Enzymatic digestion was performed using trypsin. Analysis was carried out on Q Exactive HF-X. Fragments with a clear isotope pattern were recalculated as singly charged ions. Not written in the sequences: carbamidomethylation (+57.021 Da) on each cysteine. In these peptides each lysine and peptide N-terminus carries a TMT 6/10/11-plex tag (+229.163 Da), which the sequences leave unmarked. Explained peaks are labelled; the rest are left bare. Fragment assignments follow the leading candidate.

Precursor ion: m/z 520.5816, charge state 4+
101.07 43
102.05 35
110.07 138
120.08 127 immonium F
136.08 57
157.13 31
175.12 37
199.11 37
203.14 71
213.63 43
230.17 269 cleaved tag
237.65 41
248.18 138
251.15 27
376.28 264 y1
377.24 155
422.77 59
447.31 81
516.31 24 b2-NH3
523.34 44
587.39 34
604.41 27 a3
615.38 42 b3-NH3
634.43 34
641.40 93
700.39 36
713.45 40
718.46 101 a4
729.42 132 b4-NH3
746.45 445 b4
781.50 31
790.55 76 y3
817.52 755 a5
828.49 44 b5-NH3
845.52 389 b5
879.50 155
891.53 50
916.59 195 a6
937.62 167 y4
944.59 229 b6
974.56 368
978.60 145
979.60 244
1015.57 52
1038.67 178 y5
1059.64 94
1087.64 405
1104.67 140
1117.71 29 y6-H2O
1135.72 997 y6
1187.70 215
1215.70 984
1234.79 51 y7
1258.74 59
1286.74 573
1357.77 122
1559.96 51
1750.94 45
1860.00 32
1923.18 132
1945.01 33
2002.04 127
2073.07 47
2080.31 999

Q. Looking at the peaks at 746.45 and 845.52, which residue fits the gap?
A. A difference of 99.07 is observed; it matches valine (V), residue mass 99.07.

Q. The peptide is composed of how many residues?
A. 12 residues in total.

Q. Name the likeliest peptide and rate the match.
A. RFVNVVPTFGKK
Confidence: firm, 98%

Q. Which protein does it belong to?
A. Ubiquitin-like FUBI-ribosomal protein eS30 fusion protein (FAU, P62861), residues 115 to 126.

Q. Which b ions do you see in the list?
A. b4, b5 and b6.

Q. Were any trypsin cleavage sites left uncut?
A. 2, C-terminal to R1 and K11.

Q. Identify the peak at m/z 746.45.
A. At m/z 746.45: b4, corresponding to the first 4 residues (RFVN), charge 1+.